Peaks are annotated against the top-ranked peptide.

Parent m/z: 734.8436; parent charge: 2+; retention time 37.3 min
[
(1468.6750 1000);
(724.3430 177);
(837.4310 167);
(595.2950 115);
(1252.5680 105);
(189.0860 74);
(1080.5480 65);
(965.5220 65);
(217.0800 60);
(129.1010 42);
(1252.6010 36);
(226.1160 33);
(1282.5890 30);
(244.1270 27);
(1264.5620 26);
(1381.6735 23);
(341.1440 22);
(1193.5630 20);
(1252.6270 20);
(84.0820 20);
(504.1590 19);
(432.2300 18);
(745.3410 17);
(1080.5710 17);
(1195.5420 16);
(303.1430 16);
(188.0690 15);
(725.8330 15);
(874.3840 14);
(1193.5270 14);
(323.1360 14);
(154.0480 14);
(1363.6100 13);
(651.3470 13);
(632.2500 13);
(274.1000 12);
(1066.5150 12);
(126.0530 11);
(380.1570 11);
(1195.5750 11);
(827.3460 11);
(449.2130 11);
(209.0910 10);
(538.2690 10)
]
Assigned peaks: 432.2300 [y3] | 595.2950 [y4] | 724.3430 [y5] | 837.4310 [y6] | 965.5220 [y7] | 1080.5480 [y8] | 1195.5750 [y9] | 1252.6010 [y10] | 217.0800 [b2] | 274.1000 [b3] | 504.1590 [b5] | 632.2500 [b6] | 745.3410 [b7] | 874.3840 [b8] | 1193.5270 [b10] | 1264.5620 [b11] | 1363.6100 [y11-H2O] | 189.0860 [a2] | 725.8330 [parent-H2O++] | 1468.6750 [parent] | 449.2130 [internal EYR] | 84.0820 [immonium K-NH3]
Peptide matches:
  SEGDDKIEYRAW [firm]
Modifications: none
Molecular formula: C64H93N17O23
Bonds covered: 10 of 11
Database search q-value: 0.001
Residues whose order the peaks leave open: S1-E2

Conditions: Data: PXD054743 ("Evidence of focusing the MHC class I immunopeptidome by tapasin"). The sample is from Homo sapiens. Was there a digestion step? No, the peptides were measured without protease treatment. What were the spectra measured on? TripleTOF 5600.